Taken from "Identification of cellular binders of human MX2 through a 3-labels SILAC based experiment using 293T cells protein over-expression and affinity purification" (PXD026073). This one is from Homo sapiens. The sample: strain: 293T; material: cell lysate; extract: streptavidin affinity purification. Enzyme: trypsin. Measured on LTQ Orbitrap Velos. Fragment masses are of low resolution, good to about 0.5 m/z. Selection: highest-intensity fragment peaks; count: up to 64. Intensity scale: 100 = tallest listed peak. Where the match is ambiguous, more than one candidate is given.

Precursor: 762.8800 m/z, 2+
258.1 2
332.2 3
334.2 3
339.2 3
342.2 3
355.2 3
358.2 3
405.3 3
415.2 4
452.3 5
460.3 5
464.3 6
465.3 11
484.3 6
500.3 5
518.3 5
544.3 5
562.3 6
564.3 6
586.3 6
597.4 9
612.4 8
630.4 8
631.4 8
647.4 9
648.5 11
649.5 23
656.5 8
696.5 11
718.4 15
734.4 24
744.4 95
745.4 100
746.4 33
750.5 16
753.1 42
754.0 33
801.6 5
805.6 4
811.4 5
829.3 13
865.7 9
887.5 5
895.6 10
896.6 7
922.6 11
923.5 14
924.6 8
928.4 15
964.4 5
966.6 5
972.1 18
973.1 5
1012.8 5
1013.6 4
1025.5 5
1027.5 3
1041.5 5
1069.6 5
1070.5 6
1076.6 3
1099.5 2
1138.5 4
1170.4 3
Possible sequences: {"LLQEIVDQC(cam)MNR(+6)": "90%"}
Modifications: carbamidomethylation on C9 and a heavy SILAC label on R12 | Elemental formula: C56[13C]6H107N19O21S2 | Calculated mass: 1523.7532 Da | Precursor error: -5.1 ppm | Bond coverage: 6 of 11 | Source protein: Serine palmitoyltransferase 1 (SPTLC1, O15269) | Protein positions: 411-422 | Protein's organism: Homo sapiens | Neutral mass: 1523.745 Da
Annotation:
355.2 b_3
415.2 y_6(2+)
484.3 b_4
586.3 y_4
597.4 b_5
696.5 b_6
829.3 y_6
922.6 b_8-17
928.4 y_7
1041.5 y_8
1099.5 b_9
1170.4 y_9